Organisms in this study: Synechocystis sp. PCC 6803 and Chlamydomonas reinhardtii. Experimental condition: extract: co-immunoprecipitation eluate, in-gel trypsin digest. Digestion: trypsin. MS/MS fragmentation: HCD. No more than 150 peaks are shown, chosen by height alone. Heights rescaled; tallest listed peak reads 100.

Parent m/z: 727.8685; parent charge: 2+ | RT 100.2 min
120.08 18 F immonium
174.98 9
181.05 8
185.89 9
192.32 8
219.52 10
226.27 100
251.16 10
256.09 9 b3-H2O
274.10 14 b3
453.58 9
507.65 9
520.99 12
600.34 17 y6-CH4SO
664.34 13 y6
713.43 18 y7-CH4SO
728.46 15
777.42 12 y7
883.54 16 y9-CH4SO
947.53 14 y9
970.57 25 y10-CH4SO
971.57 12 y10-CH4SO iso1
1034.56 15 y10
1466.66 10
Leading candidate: ASDFSGLLM(+15.99)LASAR
How sure: 90%
Modified residues: oxidation on M9; Formula: C62H103N17O21S; Error: -0.7 ppm; Explained intensity: 47%; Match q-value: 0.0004; Protein match: Coatomer subunit beta' (CHLRE_02g118500v5, A8JGS8); Taxon: Chlamydomonas reinhardtii; Measured neutral mass: 1453.722 Da; Order not shown by the fragments: A1-D3, G6-L7, M9-R14